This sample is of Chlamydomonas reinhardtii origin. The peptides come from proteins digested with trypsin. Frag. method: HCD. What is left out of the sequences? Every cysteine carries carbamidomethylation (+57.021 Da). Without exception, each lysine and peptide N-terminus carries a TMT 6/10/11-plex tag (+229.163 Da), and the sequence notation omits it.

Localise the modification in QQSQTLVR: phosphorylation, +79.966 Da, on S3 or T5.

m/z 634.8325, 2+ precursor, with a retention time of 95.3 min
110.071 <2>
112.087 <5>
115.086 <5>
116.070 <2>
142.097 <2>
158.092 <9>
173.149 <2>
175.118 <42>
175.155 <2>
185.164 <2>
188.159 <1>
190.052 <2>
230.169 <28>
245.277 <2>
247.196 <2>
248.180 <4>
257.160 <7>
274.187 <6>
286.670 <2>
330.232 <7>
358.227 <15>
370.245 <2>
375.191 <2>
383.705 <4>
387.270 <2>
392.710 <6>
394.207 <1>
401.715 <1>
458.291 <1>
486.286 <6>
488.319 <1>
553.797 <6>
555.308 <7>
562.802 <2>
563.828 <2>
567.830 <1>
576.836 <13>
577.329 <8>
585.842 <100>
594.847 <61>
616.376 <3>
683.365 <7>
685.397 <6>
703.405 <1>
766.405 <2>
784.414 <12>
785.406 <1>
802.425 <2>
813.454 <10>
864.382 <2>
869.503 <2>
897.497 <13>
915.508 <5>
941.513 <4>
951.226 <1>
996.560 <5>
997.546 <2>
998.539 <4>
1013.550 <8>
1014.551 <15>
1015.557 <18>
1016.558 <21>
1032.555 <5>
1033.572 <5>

There is a fit between y4 at 488.319 and y5 at 616.376 and S3, and none between y4 at 488.319 and y5 at 616.376 and T5. Position of the modification: S3. Written out: QQS[+79.9663]QTLVR.

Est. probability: 99%
Annotated peaks: 175.118 -> y1 +R, 274.187 -> y2 +V, 387.270 -> y3 +L, 488.319 -> y4 +T, 616.376 -> y5 +Q, 358.227 -> b1 +Q, 486.286 -> b2 +Q, 158.092 -> y1-NH3, 257.160 -> y2-NH3, 370.245 -> y3-NH3, 685.397 -> y6-H3PO4, 813.454 -> y7-H3PO4, 555.308 -> b3-H3PO4, 683.365 -> b4-H3PO4, 784.414 -> b5-H3PO4, 864.382 -> b5-H2O, 897.497 -> b6-H3PO4, 996.560 -> b7-H3PO4, 330.232 -> a1, 458.291 -> a2, 585.842 -> prec-H3PO4(2+), 112.087 -> immonium R-NH3, 230.169 -> intact tag